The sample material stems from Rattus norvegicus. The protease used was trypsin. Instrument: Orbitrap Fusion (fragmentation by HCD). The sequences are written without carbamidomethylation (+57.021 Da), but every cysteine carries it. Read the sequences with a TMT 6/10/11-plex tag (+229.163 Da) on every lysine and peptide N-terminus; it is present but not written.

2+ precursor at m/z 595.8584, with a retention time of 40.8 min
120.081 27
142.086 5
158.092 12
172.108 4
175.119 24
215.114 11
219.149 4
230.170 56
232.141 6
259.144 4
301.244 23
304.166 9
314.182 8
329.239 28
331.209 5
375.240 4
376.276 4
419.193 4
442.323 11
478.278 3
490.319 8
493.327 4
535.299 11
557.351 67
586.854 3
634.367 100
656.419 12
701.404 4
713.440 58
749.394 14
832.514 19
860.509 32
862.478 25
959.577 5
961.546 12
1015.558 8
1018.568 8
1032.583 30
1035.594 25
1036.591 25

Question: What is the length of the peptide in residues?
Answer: 9 residues in total.

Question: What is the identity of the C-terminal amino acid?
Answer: R (arginine).

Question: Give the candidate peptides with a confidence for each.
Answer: VLDVGFVGR (prob. 99%)

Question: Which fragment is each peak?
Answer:
120.081: imm F
158.092: y1-NH3
175.119: y1
215.114: y2-NH3
230.170: whole tag
232.141: y2
301.244: a1
304.166: internal VGF
314.182: y3-NH3
329.239: b1
331.209: y3
419.193: internal DVGF
442.323: b2
478.278: y4
535.299: y5
557.351: b3
586.854: precursor-H2O^2
634.367: y6
656.419: b4
713.440: b5
749.394: y7
832.514: a6
860.509: b6
862.478: y8
959.577: b7

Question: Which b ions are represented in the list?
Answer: b1, b2, b3, b4, b5, b6 and b7.